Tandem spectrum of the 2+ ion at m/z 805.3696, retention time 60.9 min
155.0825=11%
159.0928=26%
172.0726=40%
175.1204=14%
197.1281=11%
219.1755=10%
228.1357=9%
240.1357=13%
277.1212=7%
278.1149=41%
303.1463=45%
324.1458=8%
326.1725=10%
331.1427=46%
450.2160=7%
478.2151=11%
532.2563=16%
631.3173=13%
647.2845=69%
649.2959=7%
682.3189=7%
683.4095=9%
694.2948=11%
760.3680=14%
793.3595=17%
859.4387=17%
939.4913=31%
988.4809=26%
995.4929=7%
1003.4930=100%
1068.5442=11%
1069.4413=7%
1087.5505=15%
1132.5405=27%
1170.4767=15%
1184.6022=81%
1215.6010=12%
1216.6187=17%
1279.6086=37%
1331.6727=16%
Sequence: [+57.0215]-SWFEPLVEDM[+15.9949]QR
Match confidence: 0.45
Neutral mass: 1608.725 Da
Ion assignments: 175.1204 (y1+ +R); 450.2160 (y3+ +M[+15.9949]Q); 694.2948 (y5+ +ED); 793.3595 (y6+ +V); 1003.4930 (y8+ +PL); 1132.5405 (y9+ +E); 1279.6086 (y10+ +F); 331.1427 (b2+ +[+57.0215]-SW); 478.2151 (b3+ +F); 939.4913 (y8-CH4SO+); 1068.5442 (y9-CH4SO+); 303.1463 (a2+); 159.0928 (Imm-W)

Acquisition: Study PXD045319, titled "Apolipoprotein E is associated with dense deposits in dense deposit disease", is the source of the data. The origin of the sample is Homo sapiens. Conditions of this sample: material: laser-microdissected glomeruli (FFPE kidney biopsy); clinical group: dense deposit disease. The digest was prepared with trypsin.